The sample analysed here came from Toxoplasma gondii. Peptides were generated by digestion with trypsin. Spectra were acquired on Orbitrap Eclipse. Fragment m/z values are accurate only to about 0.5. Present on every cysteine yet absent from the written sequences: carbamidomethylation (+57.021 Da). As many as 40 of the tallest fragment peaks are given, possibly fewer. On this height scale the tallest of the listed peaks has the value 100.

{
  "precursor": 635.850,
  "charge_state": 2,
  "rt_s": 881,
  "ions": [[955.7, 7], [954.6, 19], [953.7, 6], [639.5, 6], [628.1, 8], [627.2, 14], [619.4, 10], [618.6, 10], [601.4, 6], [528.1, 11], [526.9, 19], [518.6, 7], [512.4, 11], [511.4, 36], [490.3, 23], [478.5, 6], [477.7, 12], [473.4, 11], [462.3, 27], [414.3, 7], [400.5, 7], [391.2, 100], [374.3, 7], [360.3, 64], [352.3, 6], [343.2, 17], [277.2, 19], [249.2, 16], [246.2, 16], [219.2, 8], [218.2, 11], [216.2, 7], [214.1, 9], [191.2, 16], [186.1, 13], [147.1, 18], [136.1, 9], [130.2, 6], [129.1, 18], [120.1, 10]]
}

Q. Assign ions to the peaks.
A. 120.1 is immonium F; 129.1 is y1-H2O; 147.1 is y1; 191.2 is a2; 218.2 is y2; 414.3 is y4; 511.4 is y5; 512.4 is y5 13C; 526.9 is y10^2+; 627.2 is parent-H2O^2+; 639.5 is y6; 954.6 is b9; 955.7 is b9 13C

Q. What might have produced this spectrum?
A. {"AFNGNQKPPVAK": "99%"}

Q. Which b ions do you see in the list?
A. b9.

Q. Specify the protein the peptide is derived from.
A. Cytochrome b5 family heme/steroid binding domain-containing protein (TGME49_276990, A0A125YP82), residues 81 to 92.

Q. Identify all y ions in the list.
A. y1, y2, y4, y5, y6 and y10.